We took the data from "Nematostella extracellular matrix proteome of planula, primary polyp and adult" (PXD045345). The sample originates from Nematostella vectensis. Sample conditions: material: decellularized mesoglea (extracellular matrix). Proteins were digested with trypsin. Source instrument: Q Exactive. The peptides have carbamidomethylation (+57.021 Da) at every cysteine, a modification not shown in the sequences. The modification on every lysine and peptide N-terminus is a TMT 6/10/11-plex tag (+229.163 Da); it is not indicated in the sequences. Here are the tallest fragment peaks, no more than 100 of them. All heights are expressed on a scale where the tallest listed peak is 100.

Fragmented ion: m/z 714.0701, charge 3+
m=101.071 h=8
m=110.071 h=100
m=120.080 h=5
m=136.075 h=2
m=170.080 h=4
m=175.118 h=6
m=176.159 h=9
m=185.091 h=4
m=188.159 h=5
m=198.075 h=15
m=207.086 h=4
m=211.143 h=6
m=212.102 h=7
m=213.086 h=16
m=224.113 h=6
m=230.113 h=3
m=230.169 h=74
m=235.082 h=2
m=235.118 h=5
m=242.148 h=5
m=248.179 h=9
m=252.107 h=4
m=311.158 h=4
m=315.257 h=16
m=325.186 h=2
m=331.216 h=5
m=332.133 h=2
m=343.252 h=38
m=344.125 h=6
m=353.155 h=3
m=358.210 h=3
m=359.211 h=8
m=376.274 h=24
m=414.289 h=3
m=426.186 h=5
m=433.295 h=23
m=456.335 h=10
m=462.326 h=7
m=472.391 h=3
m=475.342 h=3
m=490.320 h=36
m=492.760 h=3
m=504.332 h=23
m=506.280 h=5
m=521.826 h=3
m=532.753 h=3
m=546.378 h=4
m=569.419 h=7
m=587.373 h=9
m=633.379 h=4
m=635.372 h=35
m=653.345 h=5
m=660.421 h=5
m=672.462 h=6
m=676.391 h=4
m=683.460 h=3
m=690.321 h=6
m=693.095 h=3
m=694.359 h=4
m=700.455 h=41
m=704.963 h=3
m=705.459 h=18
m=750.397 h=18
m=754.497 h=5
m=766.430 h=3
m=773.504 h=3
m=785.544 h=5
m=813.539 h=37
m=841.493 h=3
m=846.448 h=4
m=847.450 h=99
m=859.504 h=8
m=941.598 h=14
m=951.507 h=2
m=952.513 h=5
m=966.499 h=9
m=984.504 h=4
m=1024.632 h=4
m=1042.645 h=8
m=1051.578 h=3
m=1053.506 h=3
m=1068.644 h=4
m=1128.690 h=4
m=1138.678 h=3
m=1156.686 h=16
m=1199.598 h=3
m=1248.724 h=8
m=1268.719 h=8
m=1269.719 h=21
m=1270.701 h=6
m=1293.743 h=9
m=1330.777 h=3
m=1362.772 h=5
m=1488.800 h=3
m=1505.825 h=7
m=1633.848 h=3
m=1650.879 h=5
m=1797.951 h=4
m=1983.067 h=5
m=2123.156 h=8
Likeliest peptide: LFPLIQTNHPDMAGK - very strong
Modified residues: only the fixed ones
Formula: C92[13C]8H160N22[15N]2O25S
Calculated mass: 2139.1916 Da
Error: -1.5 ppm
Bond coverage: 14 of 14
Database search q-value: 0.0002
Species: Nematostella vectensis
Neutral mass: 2139.188 Da
Order not fixed by the main ion series: none
Peak labels:
y1 +K	376.274
y2 +G	433.295
y3 +A	504.332
y4 +M	635.372
y5 +D	750.397
y6 +P	847.450
y7 +H	984.504
y7²⁺	492.760
y9 +TN	1199.598
y13	1650.879
y14 +F	1797.951
b1 +L	343.252
b2 +F	490.320
b3 +P	587.373
b4 +L	700.455
b5 +I	813.539
b6 +Q	941.598
b7 +T	1042.645
b8 +N	1156.686
b9 +H	1293.743
b11 +PD	1505.825
y7-H2O	966.499
y13-NH3	1633.848
b7-H2O	1024.632
b8-H2O	1138.678
b11-NH3	1488.800
a1	315.257
a2	462.326
a4	672.462
a5	785.544
a8	1128.690
int. PD-CO	185.091
int. PL	211.143
int. QT-H2O	212.102
int. PD	213.086
int. NH-CO	224.113
int. QT	230.113
int. HP	235.118
int. IQ	242.148
int. NH	252.107
int. PDM	344.125
int. TNH	353.155
int. FPL	358.210
Q immonium	101.071
H immonium	110.071
F immonium	120.080
intact tag	230.169